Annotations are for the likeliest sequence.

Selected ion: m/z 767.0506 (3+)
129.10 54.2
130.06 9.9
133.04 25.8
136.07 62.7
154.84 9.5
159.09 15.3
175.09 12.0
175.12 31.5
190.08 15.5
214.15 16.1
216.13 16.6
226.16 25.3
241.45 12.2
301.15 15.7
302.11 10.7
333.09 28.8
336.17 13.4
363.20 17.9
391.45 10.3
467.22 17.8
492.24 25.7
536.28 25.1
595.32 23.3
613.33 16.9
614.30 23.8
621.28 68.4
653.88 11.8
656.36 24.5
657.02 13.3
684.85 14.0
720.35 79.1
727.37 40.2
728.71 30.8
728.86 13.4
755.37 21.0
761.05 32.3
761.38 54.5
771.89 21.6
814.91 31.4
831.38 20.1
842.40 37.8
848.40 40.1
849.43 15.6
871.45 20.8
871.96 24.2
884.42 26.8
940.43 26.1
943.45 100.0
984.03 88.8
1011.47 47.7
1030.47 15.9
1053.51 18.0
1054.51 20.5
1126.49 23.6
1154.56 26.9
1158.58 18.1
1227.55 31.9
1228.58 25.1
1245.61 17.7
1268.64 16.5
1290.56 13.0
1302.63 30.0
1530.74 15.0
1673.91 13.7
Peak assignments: y1 +R at 175.12 | y3 +YE at 467.22 | y4 +F at 614.30 | y5 +L at 727.37 | y6 +D at 842.40 | y7 +T at 943.45 | y8^2+ +K at 536.28 | y9 +S at 1158.58 | y10 +S at 1245.61 | y11 +G at 1302.63 | y14^2+ +VNL at 814.91 | y15^2+ +I at 871.45 | y17^2+ +PK at 984.03 | y17^3+ at 656.36 | y19^3+ +GC[Carbamidomethyl] at 728.71 | b3 +DGC[Carbamidomethyl] at 333.09 | b6^2+ +PKI at 336.17 | b8 +VN at 884.42 | y8-NH3 at 1054.51 | p-H2O^3+ at 761.05 | p-NH3^3+ at 761.38 | internal SK at 216.13 | internal PK at 226.16 | Imm-C(cam) at 133.04 | Imm-Y at 136.07 | y15^2+ iso1 at 871.96
Candidate sequences:
1) DGC[Carbamidomethyl]PKIVNLGSSKTDLFYER - 99%
Chemical formula: C100H159N27O33S
Calculated monoisotopic mass: 2298.1314 Da
Intensity explained: 50%
Cleavages seen: 15 of 19
Protein's organism: Homo sapiens
Neutral mass: 2298.130 Da
Residues whose order the peaks leave open: G2-C3, P4-K5, V7-N8, Y18-E19
Likely interfering peptide: QITAQAWDGTTDYQVEETSR, charge 3, m/z 767.02; its peaks: y3 at 363.20 | y4 at 492.24 | y5 at 621.28 | y6 at 720.35 | y7 at 848.40 | y8 at 1011.47 | y9 at 1126.49 | y10 at 1227.55

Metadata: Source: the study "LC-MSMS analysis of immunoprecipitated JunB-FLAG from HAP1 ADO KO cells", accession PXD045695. Taxonomy: Homo sapiens. The study asks whether N-terminal cysteine proteins are acetylated by NatA or oxidised by the oxygen-sensing enzyme ADO. Here, FLAG-tagged JunB was immunoprecipitated from ADO knockout HAP1 cells treated with control siRNA or siRNA against NAA10 or NAA20, with two biological replicates each. The JunB N-terminal acetylation status was then determined by LC-MS/MS. Conditions of this sample: strain: HAP1; material: cells; genotype: ADO knockout, transfected with JUNB-FLAG plasmid; health: chronic myelogenous leukemia derived cell line; treatment: non-targeting control siRNA; dose: 25 nM siRNA; medium: IMDM; extract: JUNB-FLAG immunoprecipitation (Flag-Trap), Arg-C digest. Mass spectrometer: Orbitrap Eclipse. Fragmentation method: HCD.